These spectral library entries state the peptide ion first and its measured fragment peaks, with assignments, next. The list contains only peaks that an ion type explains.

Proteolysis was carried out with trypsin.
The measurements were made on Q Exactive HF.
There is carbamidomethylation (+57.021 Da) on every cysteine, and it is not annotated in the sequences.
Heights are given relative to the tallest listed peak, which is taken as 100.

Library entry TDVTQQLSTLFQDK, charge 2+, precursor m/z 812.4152
-----
• 101.071 21.4 immonium Q
• 120.081 16.3 immonium F
• 129.102 11.1 y1-H2O
• 130.086 8.4 y1-NH3
• 147.113 15.1 y1
• 173.128 8.6 VT-CO internal
• 183.113 7.9 VT-H2O internal
• 189.087 23.9 a2
• 201.123 23.4 VT internal
• 212.103 11.2 TQ-H2O internal
• 217.082 96.1 b2
• 230.113 34.0 TQ internal
• 244.092 6.5 QD internal
• 257.124 14.5 QQ internal
• 262.140 37.4 y2
• 276.135 11.3 FQ internal
• 284.161 11.8 LST-H2O internal
• 298.141 13.4 b3-H2O
• 302.171 7.7 LST internal
• 316.150 46.0 b3
• 358.173 19.0 TQQ internal
• 372.187 21.7 y3-H2O
• 373.170 33.2 y3-NH3
• 390.197 32.8 y3
• 391.160 7.0 FQD internal
• 399.187 28.4 b4-H2O
• 417.198 27.8 b4
• 527.243 10.6 b5-H2O
• 537.266 78.1 y4
• 545.256 10.4 b5
• 595.313 11.2 y10-H2O^2
• 650.350 29.6 y5
• 656.290 7.8 b6-NH3
• 673.309 10.2 b6
• 751.398 38.1 y6
• 786.391 9.9 b7
• 821.404 6.5 y7-NH3
• 838.429 100.0 y7
• 951.513 72.9 y8
• 1061.562 13.2 y9-H2O
• 1062.547 39.9 y9-NH3
• 1079.572 48.6 y9
• 1190.605 25.1 y10-NH3
• 1207.633 20.9 y10
• 1308.678 34.0 y11
-----
P(correct): 0.99